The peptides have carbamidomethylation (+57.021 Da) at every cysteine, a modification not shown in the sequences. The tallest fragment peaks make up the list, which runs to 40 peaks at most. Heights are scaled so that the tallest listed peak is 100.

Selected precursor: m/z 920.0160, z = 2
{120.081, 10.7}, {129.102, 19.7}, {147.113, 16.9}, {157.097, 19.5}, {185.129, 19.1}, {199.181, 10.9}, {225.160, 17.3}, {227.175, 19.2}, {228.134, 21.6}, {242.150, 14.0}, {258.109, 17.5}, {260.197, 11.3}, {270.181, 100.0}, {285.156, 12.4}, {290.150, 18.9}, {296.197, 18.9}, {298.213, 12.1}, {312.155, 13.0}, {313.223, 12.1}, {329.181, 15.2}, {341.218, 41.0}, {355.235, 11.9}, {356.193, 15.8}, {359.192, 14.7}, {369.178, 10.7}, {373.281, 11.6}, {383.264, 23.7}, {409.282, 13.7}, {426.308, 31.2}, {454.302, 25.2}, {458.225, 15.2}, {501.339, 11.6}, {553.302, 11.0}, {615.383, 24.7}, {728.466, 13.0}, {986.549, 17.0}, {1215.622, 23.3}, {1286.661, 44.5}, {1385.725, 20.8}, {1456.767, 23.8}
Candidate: [Carbamyl]-ILLAVANDEELNQLLK, firm, 99%
Molecular formula: C81H139N21O27; Theoretical neutral mass: 1838.0149 Da; Error: +1.4 ppm; Observed mass: 1838.017 Da
Ion assignments: a1 = 129.10, y1 = 147.11, b1 = 157.10, int(LA) = 185.13, int(LL-CO) = 199.18, int(LL) = 227.18, int(LN) = 228.13, int(QL) = 242.15, y2 = 260.20, b2 = 270.18, int(VAN) = 285.16, int(LLA) = 298.21, int(QLL) = 355.24, int(LNQ) = 356.19, y3 = 373.28, b3 = 383.26, a4 = 426.31, b4 = 454.30, y4 = 501.34, y5 = 615.38, y6 = 728.47, y8 = 986.55, y10 = 1215.62, y11 = 1286.66, y12 = 1385.73, y13 = 1456.77

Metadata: organism=Homo sapiens. Conditions of this sample: clinical group: histologically normal; time: adult; material: monocytes; extract: basic reversed-phase peptide fractionation; method: basic reversed-phase fractionation, LTQ Orbitrap Elite; fraction: 21. Ion dissociation was performed by HCD.